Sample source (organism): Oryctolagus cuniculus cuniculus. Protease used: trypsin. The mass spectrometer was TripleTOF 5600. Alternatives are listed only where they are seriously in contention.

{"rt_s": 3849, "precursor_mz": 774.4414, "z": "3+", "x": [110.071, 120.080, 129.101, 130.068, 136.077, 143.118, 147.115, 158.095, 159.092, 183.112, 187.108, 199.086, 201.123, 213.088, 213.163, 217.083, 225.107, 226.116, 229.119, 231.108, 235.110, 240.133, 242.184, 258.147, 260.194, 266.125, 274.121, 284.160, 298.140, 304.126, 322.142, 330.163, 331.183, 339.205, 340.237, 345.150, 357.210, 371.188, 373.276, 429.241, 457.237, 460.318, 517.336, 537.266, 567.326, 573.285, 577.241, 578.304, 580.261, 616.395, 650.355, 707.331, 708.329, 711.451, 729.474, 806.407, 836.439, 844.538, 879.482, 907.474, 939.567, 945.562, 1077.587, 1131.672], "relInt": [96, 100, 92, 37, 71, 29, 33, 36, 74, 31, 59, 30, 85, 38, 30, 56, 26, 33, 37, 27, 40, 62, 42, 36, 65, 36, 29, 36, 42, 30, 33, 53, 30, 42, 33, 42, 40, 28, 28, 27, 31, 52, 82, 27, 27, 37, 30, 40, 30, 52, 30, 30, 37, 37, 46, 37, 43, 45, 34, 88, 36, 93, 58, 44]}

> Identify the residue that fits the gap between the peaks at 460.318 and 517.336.
The spacing comes out at 57.018. That corresponds to glycine (G), residue mass 57.021.

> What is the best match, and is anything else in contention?
LKGYTSWAIGLSVTDLVGSILK (confidence 99%)

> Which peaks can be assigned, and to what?
136.077: immonium Y | 147.115: y1 | 159.092: immonium W | 240.133: int. GLS-H2O | 242.184: b2 | 258.147: int. GLS | 260.194: y2 | 322.142: int. GYT | 373.276: y3 | 460.318: y4 | 517.336: y5 | 616.395: y6 | 650.355: b6 | 729.474: y7 | 836.439: b7 | 879.482: a8 | 907.474: b8 | 945.562: y9 | 1077.587: b10 | 1131.672: y11

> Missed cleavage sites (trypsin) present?
The count is 1, after K2.

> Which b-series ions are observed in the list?
b2, b6, b7, b8 and b10.